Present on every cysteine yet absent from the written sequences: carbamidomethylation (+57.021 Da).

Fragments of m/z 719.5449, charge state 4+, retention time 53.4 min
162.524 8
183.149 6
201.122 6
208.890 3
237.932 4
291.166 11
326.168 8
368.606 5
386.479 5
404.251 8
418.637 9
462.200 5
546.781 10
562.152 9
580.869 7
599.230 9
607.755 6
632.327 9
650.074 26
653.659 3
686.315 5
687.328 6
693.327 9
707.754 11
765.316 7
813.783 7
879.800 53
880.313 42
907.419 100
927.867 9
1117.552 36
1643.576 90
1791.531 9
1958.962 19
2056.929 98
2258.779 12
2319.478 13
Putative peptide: DPGHKDNDTGCCGDNDPIDVCEIGSK (confidence 90%)
PTMs: only the fixed ones; Formula: C112H175N35O48S3; Calculated mass: 2874.1491 Da; Bonds covered: 8 of 25; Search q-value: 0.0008; From protein: inorganic diphosphatase (LOC113112545, A0A6P6QNV5); Precursor neutral mass: 2874.150 Da; Peptide ends: one end was not made by the enzyme; Residues whose order the peaks leave open: D1-C11, C12-G13, D14-N15, P17-I18, D19-V20, C21-E22, G24-K26
Fragment ions: 291.166 (y3), 404.251 (y4), 693.327 (y6), 907.419 (y8), 1117.552 (y10), 599.230 (b11 2+), 707.754 (b13 2+), 1643.576 (b15), 879.800 (b16 2+), 813.783 (b15-NH3 2+), 326.168 (int. DPI)

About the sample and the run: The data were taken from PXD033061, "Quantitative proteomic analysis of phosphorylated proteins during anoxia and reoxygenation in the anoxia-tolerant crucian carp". Sample origin: Carassius carassius. Sample conditions: material: brain; extract: phosphopeptides (TiO2 enrichment). Digested with trypsin. Mass spectrometer used: Q Exactive.